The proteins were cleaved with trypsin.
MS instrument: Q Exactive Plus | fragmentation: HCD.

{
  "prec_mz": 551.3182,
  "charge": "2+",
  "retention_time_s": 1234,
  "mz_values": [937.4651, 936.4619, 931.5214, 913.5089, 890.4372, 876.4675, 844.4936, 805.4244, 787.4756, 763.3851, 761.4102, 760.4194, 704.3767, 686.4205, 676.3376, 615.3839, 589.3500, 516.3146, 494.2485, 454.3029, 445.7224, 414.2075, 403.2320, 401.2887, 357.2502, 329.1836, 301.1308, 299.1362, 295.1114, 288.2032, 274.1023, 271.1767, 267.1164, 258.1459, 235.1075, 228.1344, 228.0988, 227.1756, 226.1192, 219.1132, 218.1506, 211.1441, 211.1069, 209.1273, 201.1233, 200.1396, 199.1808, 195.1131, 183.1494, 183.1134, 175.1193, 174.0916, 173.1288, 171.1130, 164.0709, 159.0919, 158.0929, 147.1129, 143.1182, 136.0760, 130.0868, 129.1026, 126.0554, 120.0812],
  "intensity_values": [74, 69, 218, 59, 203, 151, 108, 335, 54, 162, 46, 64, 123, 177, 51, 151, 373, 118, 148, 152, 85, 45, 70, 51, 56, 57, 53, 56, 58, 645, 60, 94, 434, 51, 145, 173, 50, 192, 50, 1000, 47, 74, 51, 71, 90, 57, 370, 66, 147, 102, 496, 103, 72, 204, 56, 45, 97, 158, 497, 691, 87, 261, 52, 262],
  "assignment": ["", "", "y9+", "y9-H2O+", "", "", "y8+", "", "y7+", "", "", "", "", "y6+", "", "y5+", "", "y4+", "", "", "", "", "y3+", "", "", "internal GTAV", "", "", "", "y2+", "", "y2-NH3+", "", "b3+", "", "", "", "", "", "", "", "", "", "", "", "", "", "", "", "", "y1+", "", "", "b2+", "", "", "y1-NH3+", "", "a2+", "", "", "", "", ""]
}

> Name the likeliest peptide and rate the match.
GLSGTAVLDLR 99%

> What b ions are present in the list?
b2 and b3.

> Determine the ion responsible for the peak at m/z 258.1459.
m/z 258.1459 is b3+: the first 3 residues (GLS), charge 1+.